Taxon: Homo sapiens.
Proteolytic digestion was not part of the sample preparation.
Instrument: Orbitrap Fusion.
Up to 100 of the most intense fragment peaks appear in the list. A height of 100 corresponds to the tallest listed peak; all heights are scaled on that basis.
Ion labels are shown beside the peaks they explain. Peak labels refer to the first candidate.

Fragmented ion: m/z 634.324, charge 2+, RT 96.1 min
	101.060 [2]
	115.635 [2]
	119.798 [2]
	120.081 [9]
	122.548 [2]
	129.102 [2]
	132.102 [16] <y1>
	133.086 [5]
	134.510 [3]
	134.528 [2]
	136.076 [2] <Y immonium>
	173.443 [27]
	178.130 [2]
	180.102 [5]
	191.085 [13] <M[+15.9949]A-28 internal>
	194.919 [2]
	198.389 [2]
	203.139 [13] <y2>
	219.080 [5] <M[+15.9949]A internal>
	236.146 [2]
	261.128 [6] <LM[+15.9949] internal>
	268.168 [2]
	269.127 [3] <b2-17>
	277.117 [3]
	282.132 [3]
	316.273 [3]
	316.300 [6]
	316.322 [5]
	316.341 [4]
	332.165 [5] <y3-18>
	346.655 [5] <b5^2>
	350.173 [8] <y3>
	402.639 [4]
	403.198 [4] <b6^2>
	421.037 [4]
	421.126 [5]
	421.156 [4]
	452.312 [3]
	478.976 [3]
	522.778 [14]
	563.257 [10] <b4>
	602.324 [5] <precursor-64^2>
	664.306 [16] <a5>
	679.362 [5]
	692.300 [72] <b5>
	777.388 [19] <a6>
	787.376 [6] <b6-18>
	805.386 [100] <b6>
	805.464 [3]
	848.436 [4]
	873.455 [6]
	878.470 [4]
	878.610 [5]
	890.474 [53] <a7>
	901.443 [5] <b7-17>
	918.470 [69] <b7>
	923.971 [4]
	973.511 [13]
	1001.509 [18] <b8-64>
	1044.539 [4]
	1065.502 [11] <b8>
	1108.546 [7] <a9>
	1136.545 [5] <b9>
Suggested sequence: REYNELLM[+15.9949]AI - 99%
Bond coverage: 6 of 9; Residues whose order the peaks leave open: R1-N4